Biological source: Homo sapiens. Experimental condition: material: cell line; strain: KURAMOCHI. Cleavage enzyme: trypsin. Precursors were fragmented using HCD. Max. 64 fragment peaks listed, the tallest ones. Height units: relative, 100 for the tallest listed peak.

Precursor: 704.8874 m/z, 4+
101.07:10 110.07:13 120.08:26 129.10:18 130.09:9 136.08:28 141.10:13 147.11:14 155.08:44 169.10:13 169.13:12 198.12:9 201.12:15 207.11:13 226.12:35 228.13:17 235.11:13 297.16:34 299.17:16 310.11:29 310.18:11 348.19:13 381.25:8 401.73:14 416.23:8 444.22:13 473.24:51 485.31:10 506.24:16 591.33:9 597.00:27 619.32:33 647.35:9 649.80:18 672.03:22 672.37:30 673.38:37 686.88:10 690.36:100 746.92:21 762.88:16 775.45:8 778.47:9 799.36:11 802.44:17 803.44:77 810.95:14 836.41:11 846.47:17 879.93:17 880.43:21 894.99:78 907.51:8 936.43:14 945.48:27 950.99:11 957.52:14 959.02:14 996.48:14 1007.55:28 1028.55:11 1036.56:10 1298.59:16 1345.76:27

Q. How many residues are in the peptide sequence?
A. Residue count: 25.

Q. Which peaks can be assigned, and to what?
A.
| m/z | ion |
|---|---|
| 101.07 | Q immonium |
| 110.07 | H immonium |
| 120.08 | F immonium |
| 129.10 | y1-H2O |
| 130.09 | y1-NH3 |
| 141.10 | internal AP-CO |
| 147.11 | y1 |
| 155.08 | internal PG |
| 169.10 | internal AP |
| 226.12 | internal PGA |
| 297.16 | internal PAQ |
| 310.11 | b2 |
| 381.25 | internal PVLA |
| 444.22 | internal PAQF |
| 485.31 | y4 |
| 506.24 | b4 |
| 591.33 | a5 |
| 597.00 | y15+++ |
| 619.32 | b5 |
| 672.03 | y18+++ |
| 672.37 | y18+++ isotope |
| 673.38 | y11++ |
| 690.36 | b6 |
| 746.92 | y12++ |
| 775.45 | a7 |
| 778.47 | y6 |
| 803.44 | b7 |
| 810.95 | y13++ |
| 846.47 | y14++ |
| 894.99 | y15++ |
| 907.51 | y7 |
| 957.52 | b9 |
| 959.02 | y17++ |
| 1007.55 | y18++ |
| 1028.55 | b10 |
| 1036.56 | y8 |
| 1345.76 | y11 |

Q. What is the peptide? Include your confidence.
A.
* (carb)-EHPVLALPGAPAQFPVLEEHRPLQK - very high, 99%